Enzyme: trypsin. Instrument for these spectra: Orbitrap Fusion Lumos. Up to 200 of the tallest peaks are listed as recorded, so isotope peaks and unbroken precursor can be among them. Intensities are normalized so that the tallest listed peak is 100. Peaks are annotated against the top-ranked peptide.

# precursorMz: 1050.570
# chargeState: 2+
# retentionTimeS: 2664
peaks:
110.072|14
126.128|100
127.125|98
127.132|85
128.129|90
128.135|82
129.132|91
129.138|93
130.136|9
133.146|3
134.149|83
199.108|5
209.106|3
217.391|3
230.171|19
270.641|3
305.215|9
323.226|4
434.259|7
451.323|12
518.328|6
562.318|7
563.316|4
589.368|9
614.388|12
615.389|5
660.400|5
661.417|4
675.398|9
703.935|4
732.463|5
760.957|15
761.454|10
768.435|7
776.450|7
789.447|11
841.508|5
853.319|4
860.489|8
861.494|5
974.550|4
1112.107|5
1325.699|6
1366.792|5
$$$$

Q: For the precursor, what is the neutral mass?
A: It comes to 2099.125 Da, via (m/z − 1.00728) × 2.

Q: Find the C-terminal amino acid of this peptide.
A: Lysine, written K.

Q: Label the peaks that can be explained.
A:
m/z 451.32: y1
m/z 768.44: y4
m/z 434.26: b1
m/z 562.32: b2
m/z 675.40: b3
m/z 776.45: b4
m/z 305.22: intact tag
m/z 126.13: reporter
m/z 127.13: reporter
m/z 127.13: reporter
m/z 128.13: reporter
m/z 128.14: reporter
m/z 129.13: reporter
m/z 129.14: reporter
m/z 130.14: reporter
m/z 133.15: reporter
m/z 134.15: reporter
m/z 563.32: b2 13C

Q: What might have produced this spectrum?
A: {"[TMTpro]-EQLTPSQLMGMEK[TMTpro]": 0.99}

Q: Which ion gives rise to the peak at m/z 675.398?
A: The m/z 675.398 peak is b3, meaning the first 3 residues (EQL), charge 1+.

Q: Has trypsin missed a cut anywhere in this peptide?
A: Zero missed sites.